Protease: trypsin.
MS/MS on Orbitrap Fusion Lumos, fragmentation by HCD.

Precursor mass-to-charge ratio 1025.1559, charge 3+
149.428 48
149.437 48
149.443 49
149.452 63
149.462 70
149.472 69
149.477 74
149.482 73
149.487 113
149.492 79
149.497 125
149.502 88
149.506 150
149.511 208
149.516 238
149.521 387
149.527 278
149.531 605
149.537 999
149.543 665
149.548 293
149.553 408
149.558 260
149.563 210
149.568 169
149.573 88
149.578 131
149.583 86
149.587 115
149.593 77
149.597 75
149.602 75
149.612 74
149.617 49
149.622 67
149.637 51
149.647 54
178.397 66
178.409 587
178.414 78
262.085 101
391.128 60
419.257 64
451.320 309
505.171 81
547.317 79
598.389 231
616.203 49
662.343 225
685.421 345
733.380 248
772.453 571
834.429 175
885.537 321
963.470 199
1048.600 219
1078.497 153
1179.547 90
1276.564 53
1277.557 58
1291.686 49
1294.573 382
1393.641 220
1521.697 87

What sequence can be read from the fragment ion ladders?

Precursor m/z 1025.1559, charge 3+, neutral mass 3072.446 Da.

Reading the y ions from the C-terminus, with water plus a proton (19.018) as the start:
y1 451.320: +432.302 = K(+304.21)
y2 598.389: +147.069 = F
y3 685.421: +87.032 = S
y4 772.453: +87.032 = S
y5 885.537: +113.084 = L/I
y6 1048.600: +163.063 = Y
y8 1291.686: +243.086 = possibly D + Q, or E + N, or G + W (order not shown)
From the end of the y ladder to the whole peptide (MH+): 1781.77 = a stretch that the mass alone does not identify

b fragments, read from the N-terminus, starting with one proton (1.007):
b1 419.257: +418.250 = N with the terminal +304.21
b2 547.317: +128.060 = Q
b3 662.343: +115.026 = D
b4 733.380: +71.037 = A
b5 834.429: +101.049 = T
b6 963.470: +129.041 = E
b7 1078.497: +115.027 = D
b8 1179.547: +101.050 = T
b9 1294.573: +115.026 = D
b10 1393.641: +99.068 = V
b11 1521.697: +128.056 = Q

The complement of y 1291.686 lies 261.08 from b 1521.697: possibly C(+57.02) + T, or M(+15.99) + N (order not shown)

Together the steps give (tmtpro)-NQDATEDTDVQ{261.08}{243.086}YLSSFK(tmtpro), with each open stretch written as its mass. Any L could be I.

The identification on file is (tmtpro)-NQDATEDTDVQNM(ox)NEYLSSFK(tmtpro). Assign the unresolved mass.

NM(ox) accounts for the 261.08 gap (calc. 261.078).
NE accounts for the 243.086 gap (calc. 243.086).
The whole peptide comes to 3072.448 Da, against 3072.446 measured.

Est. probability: 99%
Assignments:
ion	m/z
y1	451.320
y2	598.389
y3	685.421
y4	772.453
y5	885.537
y6	1048.600
y8	1291.686
b1	419.257
b2	547.317
b3	662.343
b4	733.380
b5	834.429
b6	963.470
b7	1078.497
b8	1179.547
b9	1294.573
b10	1393.641
b11	1521.697
b9-H2O	1276.564
b9-NH3	1277.557
internal M(ox)NE	391.128
internal NM(ox)NE	505.171